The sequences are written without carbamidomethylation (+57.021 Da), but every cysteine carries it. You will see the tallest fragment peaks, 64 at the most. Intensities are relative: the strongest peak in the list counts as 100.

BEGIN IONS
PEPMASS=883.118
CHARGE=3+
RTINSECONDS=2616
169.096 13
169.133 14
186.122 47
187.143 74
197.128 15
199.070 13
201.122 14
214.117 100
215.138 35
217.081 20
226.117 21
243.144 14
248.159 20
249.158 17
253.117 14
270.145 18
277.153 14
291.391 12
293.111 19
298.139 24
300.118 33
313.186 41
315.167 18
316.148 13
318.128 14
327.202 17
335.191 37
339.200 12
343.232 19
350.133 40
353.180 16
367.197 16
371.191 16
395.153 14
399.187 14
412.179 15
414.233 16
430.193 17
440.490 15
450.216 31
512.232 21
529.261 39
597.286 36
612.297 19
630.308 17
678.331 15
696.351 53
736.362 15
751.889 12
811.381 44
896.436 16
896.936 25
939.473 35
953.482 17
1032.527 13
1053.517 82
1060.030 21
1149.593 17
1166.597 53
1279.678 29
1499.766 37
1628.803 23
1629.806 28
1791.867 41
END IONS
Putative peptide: ITDTVNVIYEGYLINKDVFDSTK (confident, 99%)
Formula: C120H187N27O40 | Monoisotopic mass: 2646.3429 Da | Intensity explained: 74% | Cleavages seen: 14 of 22 | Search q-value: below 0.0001 | From protein: Peptidyl-prolyl cis-trans isomerase (Fjoh_3911, A5FCZ3) | Location: 122-144 | Taxon: Flavobacterium johnsoniae
Fragment matches: int. VN (214.117) | y9 (1053.517) | a2 (187.143) | y10 (1166.597) | y6 (696.351) | int. VN-CO (186.122) | y7 (811.381) | int. VNV (313.186) | y15 (1791.867) | int. YEG (350.133) | y13 (1499.766) | y3 (335.191) | y5 (597.286) | y8 (939.473) | b2 (215.138) | int. TDT-H2O (300.118) | y4 (450.216) | y11 (1279.678) | y14 13C (1629.806) | y15++ 13C (896.936) | int. DTV-H2O (298.139) | y14 (1628.803) | int. TD (217.081) | y2 (248.159) | int. YE (293.111) | int. TVN (315.167) | int. NVI (327.202) | int. DTVN (430.193) | int. IY-CO (249.158) | y15++ (896.436) | int. TVNV (414.233) | b2-H2O (197.128) | int. TV (201.122) | int. TDT (318.128) | int. IY (277.153) | int. NK (243.144) | int. TD-H2O (199.070) | int. DTV (316.148)

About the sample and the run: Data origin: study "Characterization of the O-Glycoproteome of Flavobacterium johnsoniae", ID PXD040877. Taxon: Flavobacterium johnsoniae UW101. The sample: strain: UW101; material: soluble fraction; extract: SDS-PAGE gel bands, trypsin digest. Protein cleavage by trypsin. Measured on Orbitrap Fusion Lumos.